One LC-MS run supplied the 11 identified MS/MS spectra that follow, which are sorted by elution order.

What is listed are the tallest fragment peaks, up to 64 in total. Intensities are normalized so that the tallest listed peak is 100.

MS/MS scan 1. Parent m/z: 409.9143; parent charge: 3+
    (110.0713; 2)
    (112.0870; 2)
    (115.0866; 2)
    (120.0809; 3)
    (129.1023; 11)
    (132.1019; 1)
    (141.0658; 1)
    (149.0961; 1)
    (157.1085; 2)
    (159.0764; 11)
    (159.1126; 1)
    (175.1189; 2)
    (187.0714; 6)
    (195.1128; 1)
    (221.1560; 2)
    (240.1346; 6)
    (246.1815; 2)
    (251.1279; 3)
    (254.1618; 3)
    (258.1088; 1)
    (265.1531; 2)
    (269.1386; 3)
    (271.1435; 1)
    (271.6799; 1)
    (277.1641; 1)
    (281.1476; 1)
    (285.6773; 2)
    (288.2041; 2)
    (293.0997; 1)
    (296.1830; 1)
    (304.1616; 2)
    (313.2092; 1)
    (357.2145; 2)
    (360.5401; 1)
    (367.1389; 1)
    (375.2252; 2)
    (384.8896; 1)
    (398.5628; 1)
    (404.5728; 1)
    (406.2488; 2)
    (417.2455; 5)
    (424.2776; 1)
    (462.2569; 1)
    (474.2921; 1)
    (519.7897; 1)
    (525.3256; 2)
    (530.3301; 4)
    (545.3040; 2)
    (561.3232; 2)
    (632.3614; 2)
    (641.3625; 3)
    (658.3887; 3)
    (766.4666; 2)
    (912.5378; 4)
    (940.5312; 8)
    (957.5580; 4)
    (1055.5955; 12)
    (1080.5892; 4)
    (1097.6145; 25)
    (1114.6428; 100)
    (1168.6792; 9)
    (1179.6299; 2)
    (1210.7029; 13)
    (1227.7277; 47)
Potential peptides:
* RRKEQLERL, 0.90
Explained intensity: 26%
Interpreted peaks:
- 112.09: Imm-R-NH3
- 132.10: y1
- 157.11: b2++
- 221.16: b3++
- 277.16: b4-NH3++
- 285.68: b4++
- 288.20: y2
- 296.18: b2-NH3
- 313.21: b2
- 406.25: b6++
- 417.25: y3
- 424.28: b3-NH3
- 462.26: b7-NH3++
- 530.33: y4
- 641.36: y5-NH3
- 658.39: y5
- 912.54: a7
- 940.53: b7
- 1227.73: p

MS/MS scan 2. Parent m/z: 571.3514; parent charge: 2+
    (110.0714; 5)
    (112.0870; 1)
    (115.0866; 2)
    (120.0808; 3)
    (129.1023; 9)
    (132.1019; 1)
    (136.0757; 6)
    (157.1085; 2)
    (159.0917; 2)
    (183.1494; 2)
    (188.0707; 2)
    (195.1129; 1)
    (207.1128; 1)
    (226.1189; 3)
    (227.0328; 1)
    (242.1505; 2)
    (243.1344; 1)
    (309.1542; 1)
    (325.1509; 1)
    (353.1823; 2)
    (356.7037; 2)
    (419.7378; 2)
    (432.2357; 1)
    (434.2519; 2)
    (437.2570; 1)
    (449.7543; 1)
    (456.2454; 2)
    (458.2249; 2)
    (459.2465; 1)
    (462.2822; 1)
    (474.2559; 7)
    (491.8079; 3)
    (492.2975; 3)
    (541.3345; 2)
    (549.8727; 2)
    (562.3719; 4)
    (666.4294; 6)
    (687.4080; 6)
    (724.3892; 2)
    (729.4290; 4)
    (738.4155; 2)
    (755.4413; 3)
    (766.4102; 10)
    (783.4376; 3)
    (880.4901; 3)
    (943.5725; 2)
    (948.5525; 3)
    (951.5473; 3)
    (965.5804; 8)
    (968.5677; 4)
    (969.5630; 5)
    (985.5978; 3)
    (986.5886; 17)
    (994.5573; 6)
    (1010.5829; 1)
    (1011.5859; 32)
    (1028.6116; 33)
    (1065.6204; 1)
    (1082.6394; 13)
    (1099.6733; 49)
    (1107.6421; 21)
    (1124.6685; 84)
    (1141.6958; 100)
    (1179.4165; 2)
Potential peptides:
* RYRPRAPII, 0.90
Explained intensity: 26%
Interpreted peaks:
- 112.09: Imm-R-NH3
- 132.10: y1
- 136.08: Imm-Y
- 356.70: b5-NH3++
- 459.25: b3-NH3
- 666.43: y6
- 729.43: b5
- 783.44: b6-NH3
- 880.49: b7-NH3
- 968.57: y8-NH3
- 985.60: y8
- 1010.58: b8
- 1141.70: p

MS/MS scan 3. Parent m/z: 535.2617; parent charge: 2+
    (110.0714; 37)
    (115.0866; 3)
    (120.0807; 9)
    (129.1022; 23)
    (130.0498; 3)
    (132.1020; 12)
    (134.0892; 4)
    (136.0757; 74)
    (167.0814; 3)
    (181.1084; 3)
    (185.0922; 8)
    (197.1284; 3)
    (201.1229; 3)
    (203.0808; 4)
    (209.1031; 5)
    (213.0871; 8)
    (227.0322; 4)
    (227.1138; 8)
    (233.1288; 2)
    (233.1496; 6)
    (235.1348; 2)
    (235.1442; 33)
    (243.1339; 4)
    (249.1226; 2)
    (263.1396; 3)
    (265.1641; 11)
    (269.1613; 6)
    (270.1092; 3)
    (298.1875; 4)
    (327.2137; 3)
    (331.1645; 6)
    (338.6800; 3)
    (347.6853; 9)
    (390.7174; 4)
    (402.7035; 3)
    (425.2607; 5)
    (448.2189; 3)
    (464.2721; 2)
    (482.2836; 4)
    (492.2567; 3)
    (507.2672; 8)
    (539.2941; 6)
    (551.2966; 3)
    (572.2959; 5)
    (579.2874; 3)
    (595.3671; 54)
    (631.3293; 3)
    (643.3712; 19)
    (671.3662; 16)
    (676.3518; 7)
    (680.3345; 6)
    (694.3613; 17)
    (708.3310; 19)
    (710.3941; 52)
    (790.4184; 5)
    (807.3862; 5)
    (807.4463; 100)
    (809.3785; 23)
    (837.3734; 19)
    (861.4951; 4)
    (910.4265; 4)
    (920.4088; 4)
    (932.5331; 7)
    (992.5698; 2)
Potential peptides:
* SRFTSEETL, 0.90
Explained intensity: 16%
Interpreted peaks:
- 120.08: Imm-F
- 132.10: y1
- 227.11: b2-NH3
- 233.15: y2
- 492.26: b4
- 551.30: a5
- 579.29: b5
- 680.33: a6
- 708.33: b6
- 809.38: a7
- 837.37: b7
- 920.41: b8-H2O
Probable co-eluting peptide: VYPDGIRHI (2+, m/z 535.29): b2 263.14, y2 269.16, y3 425.26, y5 595.37, y6 710.39, y7 807.45

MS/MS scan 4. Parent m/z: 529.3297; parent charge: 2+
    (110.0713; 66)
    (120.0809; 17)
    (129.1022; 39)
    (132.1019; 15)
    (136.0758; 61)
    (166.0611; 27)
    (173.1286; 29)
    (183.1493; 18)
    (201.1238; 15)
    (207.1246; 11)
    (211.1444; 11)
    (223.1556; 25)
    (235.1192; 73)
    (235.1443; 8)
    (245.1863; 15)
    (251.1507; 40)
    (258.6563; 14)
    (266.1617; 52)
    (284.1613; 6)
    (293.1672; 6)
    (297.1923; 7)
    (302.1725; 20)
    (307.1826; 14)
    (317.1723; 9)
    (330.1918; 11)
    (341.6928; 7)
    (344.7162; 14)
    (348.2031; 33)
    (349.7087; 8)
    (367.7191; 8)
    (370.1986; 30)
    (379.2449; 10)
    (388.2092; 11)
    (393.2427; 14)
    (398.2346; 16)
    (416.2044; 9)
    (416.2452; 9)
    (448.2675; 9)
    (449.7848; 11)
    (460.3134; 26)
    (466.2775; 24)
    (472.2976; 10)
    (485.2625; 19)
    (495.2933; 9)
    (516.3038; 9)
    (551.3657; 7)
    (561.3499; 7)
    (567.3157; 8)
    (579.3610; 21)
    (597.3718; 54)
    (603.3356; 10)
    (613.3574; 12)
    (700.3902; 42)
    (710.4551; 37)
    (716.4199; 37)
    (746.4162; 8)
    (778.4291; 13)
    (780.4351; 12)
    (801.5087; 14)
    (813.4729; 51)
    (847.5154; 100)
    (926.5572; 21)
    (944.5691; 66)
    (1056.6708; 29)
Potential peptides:
* IPHIHKSLI, 0.99
Explained intensity: 48%
Interpreted peaks:
- 110.07: Imm-H
- 132.10: y1
- 183.15: a2
- 211.14: b2
- 245.19: y2
- 330.19: b3-H2O
- 348.20: b3
- 379.24: int. IHK
- 388.21: int. HIH
- 398.23: b7-H2O++
- 460.31: y4
- 466.28: int. IHKS
- 485.26: int. PHIH
- 516.30: int. HIHK
- 579.36: y5-H2O
- 597.37: y5
- 613.36: int. PHIHK
- 700.39: int. PHIHKS
- 710.46: y6
- 813.47: b7
- 847.52: y7
- 926.56: b8
- 944.57: y8

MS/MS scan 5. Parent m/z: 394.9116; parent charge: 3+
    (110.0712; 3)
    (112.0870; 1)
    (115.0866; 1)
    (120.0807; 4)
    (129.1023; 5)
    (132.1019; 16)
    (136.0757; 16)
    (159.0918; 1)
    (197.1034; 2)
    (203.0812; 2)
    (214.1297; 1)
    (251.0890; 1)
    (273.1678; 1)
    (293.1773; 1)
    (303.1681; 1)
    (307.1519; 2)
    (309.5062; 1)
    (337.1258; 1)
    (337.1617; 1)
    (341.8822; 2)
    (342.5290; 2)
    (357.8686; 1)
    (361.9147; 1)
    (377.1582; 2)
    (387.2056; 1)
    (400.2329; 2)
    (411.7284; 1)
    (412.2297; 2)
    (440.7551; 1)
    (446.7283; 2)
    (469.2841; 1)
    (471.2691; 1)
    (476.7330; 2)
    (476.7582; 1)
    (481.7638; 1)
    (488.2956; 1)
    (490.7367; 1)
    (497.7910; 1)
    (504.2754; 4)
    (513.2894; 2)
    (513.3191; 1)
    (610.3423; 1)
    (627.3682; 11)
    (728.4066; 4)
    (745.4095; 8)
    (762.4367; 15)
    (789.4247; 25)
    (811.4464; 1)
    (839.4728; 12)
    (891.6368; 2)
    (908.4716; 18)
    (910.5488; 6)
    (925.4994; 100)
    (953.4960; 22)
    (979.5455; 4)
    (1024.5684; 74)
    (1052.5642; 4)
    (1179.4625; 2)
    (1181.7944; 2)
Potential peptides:
* RRNHFKVLI, 0.85
* another sequence or form, 0.15
Explained intensity: 9%
Interpreted peaks:
- 110.07: Imm-H
- 112.09: Imm-R-NH3
- 120.08: Imm-F
- 132.10: y1
- 214.13: b3++
- 411.73: b6-NH3++
- 839.47: b6

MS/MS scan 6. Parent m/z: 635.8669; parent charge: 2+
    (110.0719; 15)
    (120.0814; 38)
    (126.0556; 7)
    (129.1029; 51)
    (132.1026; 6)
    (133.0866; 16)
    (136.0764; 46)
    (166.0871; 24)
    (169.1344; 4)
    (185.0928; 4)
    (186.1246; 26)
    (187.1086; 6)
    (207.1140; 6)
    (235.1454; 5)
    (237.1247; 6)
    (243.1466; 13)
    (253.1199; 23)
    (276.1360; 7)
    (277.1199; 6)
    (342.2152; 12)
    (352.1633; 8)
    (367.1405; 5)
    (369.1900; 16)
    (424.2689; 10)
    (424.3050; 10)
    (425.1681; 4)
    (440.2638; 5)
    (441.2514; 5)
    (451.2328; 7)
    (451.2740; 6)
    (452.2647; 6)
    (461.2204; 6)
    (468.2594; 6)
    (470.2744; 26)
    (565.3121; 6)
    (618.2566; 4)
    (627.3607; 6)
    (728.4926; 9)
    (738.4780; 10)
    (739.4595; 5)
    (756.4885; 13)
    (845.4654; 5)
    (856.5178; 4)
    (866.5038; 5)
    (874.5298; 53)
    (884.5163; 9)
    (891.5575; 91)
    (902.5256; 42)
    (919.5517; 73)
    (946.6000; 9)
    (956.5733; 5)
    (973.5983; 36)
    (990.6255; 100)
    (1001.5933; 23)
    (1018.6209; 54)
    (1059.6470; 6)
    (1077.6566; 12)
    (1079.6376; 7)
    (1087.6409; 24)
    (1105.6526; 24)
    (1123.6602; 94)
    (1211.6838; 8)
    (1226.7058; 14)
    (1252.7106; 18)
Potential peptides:
* RRKITTYVSF, 0.90
Explained intensity: 51%
Interpreted peaks:
- 120.08: Imm-F
- 136.08: Imm-Y
- 166.09: y1
- 253.12: y2
- 451.27: b7-H2O++
- 627.36: p-NH3++
- 728.49: a6
- 738.48: b6-H2O
- 739.46: b6-NH3
- 756.49: b6
- 891.56: a7
- 902.53: b7-NH3
- 919.55: b7
- 990.63: a8
- 1001.59: b8-NH3
- 1018.62: b8
- 1077.66: a9
- 1087.64: b9-H2O
- 1105.65: b9

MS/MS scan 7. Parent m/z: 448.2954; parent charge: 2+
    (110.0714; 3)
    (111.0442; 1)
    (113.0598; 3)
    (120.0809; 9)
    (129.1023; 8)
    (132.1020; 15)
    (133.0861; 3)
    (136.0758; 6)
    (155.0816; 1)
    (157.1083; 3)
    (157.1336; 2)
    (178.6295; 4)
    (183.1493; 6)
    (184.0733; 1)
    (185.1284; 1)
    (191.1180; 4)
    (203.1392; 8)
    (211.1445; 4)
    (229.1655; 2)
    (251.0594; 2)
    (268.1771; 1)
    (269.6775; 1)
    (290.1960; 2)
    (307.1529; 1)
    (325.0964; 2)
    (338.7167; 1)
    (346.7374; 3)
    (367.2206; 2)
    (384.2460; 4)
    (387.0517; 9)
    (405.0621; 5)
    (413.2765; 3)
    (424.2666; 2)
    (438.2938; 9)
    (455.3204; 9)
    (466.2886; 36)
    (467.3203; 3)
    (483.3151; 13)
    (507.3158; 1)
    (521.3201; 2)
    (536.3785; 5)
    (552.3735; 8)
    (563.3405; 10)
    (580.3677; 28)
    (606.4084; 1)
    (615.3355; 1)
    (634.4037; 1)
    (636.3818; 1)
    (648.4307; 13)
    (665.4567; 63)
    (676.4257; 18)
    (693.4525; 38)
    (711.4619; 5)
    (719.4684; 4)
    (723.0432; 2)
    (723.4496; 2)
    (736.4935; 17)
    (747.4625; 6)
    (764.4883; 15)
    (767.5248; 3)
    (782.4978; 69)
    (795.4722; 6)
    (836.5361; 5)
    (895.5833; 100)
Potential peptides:
* RRAVPLAL, 0.99
Explained intensity: 64%
Interpreted peaks:
- 132.10: y1
- 185.13: y2-H2O
- 203.14: y2
- 338.72: b6-NH3++
- 367.22: b3-NH3
- 384.25: b3
- 413.28: y4
- 424.27: int. RAVP
- 455.32: a4
- 466.29: b4-NH3
- 483.32: b4
- 552.37: a5
- 563.34: b5-NH3
- 580.37: b5
- 665.46: a6
- 676.43: b6-NH3
- 693.45: b6
- 736.49: a7
- 747.46: b7-NH3
- 764.49: b7
- 895.58: p

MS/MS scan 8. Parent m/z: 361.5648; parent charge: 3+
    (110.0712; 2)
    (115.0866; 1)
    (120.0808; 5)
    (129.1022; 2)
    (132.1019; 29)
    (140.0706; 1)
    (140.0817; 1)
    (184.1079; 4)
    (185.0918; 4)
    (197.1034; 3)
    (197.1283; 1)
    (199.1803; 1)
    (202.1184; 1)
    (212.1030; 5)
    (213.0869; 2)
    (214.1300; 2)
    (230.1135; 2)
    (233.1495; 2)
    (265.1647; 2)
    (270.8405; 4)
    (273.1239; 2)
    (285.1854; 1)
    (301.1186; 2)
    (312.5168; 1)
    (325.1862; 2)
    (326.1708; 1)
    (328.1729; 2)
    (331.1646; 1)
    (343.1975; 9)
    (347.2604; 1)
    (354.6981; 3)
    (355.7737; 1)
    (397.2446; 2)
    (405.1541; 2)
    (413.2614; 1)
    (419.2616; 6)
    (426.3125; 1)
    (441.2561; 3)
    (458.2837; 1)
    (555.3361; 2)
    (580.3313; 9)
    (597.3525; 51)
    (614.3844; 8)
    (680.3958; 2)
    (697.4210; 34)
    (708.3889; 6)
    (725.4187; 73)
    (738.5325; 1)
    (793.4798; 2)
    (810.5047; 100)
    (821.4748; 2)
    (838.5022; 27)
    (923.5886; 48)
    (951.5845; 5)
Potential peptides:
* GRNLRQLLL, 0.99
Explained intensity: 81%
Interpreted peaks:
- 132.10: y1
- 197.10: b2-NH3
- 214.13: b2
- 328.17: b3
- 354.70: b6-NH3++
- 413.26: a4
- 441.26: b4
- 580.33: b5-NH3
- 597.35: b5
- 697.42: a6
- 708.39: b6-NH3
- 725.42: b6
- 810.50: a7
- 821.47: b7-NH3
- 838.50: b7
- 923.59: a8
- 951.58: b8

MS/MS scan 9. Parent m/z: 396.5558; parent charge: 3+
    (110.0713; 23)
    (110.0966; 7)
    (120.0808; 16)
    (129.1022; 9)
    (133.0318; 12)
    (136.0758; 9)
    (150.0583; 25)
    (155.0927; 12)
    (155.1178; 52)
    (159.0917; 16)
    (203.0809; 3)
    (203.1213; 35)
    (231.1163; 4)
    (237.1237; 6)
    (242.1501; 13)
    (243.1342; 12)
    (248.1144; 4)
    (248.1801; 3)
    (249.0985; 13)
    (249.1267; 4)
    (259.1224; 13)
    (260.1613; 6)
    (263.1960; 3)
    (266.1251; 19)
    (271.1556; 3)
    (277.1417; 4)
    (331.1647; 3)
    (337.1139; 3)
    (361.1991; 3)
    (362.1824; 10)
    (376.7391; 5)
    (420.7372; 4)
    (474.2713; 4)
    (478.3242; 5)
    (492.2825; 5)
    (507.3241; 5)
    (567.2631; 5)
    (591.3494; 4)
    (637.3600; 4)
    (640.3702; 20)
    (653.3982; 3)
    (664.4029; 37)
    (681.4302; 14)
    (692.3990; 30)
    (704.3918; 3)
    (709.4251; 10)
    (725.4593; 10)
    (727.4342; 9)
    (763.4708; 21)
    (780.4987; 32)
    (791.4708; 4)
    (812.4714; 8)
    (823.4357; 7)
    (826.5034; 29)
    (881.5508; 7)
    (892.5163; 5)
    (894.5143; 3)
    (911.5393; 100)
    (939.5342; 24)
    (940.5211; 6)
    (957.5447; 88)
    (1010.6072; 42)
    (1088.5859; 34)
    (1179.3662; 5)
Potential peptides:
* VMPRRLWVM, 0.99
Explained intensity: 39%
Interpreted peaks:
- 150.06: y1
- 159.09: Imm-W
- 203.12: a2
- 231.12: b2
- 249.13: y2
- 640.37: b5
- 704.39: y5
- 709.43: int. PRRLW
- 911.54: a7
- 939.53: b7
- 940.52: y7-NH3
- 957.54: y7
- 1088.59: y8

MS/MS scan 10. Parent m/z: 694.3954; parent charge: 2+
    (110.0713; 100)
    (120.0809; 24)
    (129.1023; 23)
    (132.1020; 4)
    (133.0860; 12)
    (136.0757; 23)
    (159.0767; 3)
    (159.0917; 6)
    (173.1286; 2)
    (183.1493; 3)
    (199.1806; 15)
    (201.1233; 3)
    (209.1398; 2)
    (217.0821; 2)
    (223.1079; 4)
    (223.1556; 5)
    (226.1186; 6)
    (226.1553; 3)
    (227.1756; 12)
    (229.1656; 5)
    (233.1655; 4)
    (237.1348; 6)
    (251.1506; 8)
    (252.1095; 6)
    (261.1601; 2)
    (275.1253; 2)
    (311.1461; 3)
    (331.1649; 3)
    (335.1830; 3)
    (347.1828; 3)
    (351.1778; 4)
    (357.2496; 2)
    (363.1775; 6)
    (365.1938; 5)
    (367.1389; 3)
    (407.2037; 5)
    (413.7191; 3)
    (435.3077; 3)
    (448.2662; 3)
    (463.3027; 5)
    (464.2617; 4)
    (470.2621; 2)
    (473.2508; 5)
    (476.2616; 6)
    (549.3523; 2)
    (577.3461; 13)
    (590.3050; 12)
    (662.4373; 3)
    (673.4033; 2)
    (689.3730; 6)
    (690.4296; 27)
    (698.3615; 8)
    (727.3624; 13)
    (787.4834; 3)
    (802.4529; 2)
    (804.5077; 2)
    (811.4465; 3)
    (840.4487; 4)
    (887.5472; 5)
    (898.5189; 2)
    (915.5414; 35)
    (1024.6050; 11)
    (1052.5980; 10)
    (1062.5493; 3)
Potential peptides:
* LLVHNLPQHLFG, 0.99
Explained intensity: 69%
Interpreted peaks:
- 110.07: Imm-H
- 120.08: Imm-F
- 199.18: a2
- 209.14: int. VH-CO
- 223.11: y2
- 223.16: int. HL-CO
- 226.12: int. PQ
- 227.18: b2
- 233.17: int. LF-CO
- 237.13: int. VH
- 251.15: int. HL
- 252.11: int. HN
- 261.16: int. LF
- 351.18: int. VHN
- 363.18: int. PQH
- 365.19: int. HNL
- 435.31: a4
- 463.30: b4
- 464.26: int. LVHN
- 473.25: y4
- 476.26: int. LPQH
- 549.35: a5
- 577.35: b5
- 662.44: a6
- 673.40: b6-NH3
- 690.43: b6
- 698.36: y6
- 787.48: b7
- 811.45: y7
- 887.55: a8
- 898.52: b8-NH3
- 915.54: b8
- 1024.61: a9
- 1052.60: b9
- 1062.55: y9

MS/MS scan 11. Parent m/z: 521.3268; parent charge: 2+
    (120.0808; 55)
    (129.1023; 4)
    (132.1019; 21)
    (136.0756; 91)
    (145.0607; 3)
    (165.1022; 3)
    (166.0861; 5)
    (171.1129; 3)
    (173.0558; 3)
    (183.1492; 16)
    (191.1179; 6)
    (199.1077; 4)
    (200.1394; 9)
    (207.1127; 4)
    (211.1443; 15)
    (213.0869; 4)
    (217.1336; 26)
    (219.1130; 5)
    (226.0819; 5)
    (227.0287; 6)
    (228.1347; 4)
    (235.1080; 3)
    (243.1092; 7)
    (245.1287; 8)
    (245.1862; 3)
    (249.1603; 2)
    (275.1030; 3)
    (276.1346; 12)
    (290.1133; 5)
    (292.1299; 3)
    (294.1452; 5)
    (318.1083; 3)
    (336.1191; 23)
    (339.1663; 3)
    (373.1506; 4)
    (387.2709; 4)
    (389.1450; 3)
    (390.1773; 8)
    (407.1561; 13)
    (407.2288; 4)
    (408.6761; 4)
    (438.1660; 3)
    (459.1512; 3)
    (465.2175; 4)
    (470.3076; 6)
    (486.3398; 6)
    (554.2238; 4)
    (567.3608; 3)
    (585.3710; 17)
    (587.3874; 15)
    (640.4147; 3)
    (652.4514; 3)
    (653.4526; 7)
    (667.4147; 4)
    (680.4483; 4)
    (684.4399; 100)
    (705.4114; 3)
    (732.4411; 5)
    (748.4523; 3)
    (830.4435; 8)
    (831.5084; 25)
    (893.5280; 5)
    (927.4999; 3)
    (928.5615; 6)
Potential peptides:
* LPFPTVLRV, 0.99
Explained intensity: 39%
Interpreted peaks:
- 120.08: Imm-F
- 183.15: a2
- 211.14: b2
- 387.27: y3
- 470.31: int. TVLR
- 486.34: y4
- 567.36: int. PTVLR
- 587.39: y5
- 667.41: y6-NH3
- 684.44: y6
- 831.51: y7
- 928.56: y8

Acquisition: The sample comes from Homo sapiens. Sample conditions: material: lung tumor tissue; clinical group: non-small cell lung carcinoma; extract: MHC class I immunoprecipitation (W6/32), eluted peptides. Data were acquired on peptides that had not been treated with a protease. Instrument of acquisition: orbitrap.